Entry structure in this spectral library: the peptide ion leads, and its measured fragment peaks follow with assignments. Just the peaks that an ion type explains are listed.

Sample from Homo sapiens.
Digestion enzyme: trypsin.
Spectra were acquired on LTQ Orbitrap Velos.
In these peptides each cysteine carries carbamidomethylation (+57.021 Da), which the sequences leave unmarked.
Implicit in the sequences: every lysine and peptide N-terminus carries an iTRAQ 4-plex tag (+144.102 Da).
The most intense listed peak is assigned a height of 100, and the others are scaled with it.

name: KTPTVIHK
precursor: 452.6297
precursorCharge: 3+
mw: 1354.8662
peak_list:
  110.072: 26  # immonium H
  145.108: 13  # cleaved tag
  209.158: 4  # b1²⁺
  214.642: 63  # y2²⁺
  251.151: 4  # int. IH
  259.682: 6  # b2²⁺
  271.184: 17  # y3²⁺
  291.216: 94  # y1
  320.718: 3  # y4²⁺
  349.727: 38  # b4-H2O²⁺
  358.733: 40  # b4²⁺
  408.268: 25  # b5²⁺
  410.266: 11  # y2-H2O
  417.308: 5  # b1
  419.769: 3  # y6²⁺
  428.276: 100  # y2
  446.628: 9  # parent-H2O³⁺
  464.810: 5  # b6²⁺
  500.349: 6  # b2-H2O
  518.356: 11  # b2
  541.361: 36  # y3
  640.429: 12  # y4
  698.448: 18  # b4-H2O
  716.459: 14  # b4
  741.480: 5  # y5
  787.532: 9  # a5
  797.517: 7  # b5-H2O
  815.527: 19  # b5
  838.535: 4  # y6
  928.613: 6  # b6
Probability: 99%